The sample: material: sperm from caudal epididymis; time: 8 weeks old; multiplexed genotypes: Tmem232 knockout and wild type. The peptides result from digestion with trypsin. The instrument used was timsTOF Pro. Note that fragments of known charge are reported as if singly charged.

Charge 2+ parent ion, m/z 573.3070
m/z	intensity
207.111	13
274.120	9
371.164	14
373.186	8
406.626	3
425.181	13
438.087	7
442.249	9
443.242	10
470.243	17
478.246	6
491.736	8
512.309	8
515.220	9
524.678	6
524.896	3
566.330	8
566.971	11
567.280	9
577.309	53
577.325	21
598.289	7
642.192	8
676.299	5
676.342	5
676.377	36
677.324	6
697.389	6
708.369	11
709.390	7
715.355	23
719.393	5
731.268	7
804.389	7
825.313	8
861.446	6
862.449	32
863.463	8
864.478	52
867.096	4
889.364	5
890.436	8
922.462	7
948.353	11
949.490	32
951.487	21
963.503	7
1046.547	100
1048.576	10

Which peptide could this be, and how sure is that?
VPSWVPFWK 0.99

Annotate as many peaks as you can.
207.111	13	none
274.120	9	none
371.164	14	none
373.186	8	internal-SWV
406.626	3	none
425.181	13	none
438.087	7	none
442.249	9	none
443.242	10	none
470.243	17	b4
478.246	6	none
491.736	8	none
512.309	8	none
515.220	9	none
524.678	6	none
524.896	3	none
566.330	8	none
566.971	11	none
567.280	9	none
577.309	53	y4
577.325	21	none
598.289	7	none
642.192	8	none
676.299	5	none
676.342	5	none
676.377	36	y5
677.324	6	none
697.389	6	none
708.369	11	none
709.390	7	none
715.355	23	none
719.393	5	none
731.268	7	none
804.389	7	none
825.313	8	none
861.446	6	none
862.449	32	y6
863.463	8	none
864.478	52	none
867.096	4	none
889.364	5	none
890.436	8	none
922.462	7	none
948.353	11	none
949.490	32	y7
951.487	21	none
963.503	7	none
1046.547	100	y8
1048.576	10	none

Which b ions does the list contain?
b4.

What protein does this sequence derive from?
Tsc22 domain family, member 4 (Tsc22d4, D3Z6V5), residues 16 to 24.

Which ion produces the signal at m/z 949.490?
m/z 949.490 is identified as y7, representing the last 7 residues (SWVPFWK), charge 1+.